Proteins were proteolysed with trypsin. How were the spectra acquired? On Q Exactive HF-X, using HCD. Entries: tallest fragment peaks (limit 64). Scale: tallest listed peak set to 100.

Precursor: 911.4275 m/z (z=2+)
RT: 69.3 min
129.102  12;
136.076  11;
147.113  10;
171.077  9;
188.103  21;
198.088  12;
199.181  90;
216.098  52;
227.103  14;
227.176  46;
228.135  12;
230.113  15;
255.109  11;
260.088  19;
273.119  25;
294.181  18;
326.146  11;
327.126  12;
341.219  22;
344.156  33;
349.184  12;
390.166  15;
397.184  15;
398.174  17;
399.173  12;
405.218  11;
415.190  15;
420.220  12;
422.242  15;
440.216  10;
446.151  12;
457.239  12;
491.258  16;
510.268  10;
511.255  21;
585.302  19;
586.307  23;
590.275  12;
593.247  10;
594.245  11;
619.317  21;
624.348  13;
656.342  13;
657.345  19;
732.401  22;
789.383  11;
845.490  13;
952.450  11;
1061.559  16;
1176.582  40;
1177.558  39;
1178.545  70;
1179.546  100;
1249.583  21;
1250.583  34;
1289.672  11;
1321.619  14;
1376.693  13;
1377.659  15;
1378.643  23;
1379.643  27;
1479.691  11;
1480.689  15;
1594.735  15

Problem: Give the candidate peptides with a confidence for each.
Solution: SGDADSIDSEIIQAASSR 0.99

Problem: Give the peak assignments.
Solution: 349.184 y3, 420.220 y4, 491.258 y5, 619.317 y6, 732.401 y7, 845.490 y8, 1061.559 y10, 1176.582 y11, 1289.672 y12, 1376.693 y13, 260.088 b3, 446.151 b5

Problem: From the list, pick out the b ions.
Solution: b3 and b5.

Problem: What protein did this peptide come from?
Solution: Uncharacterized protein (Esi_0094_0056, D7G915), residues 77 to 94.

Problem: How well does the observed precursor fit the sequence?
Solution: The theoretical m/z is 911.4267, which gives an error of +0.9 ppm.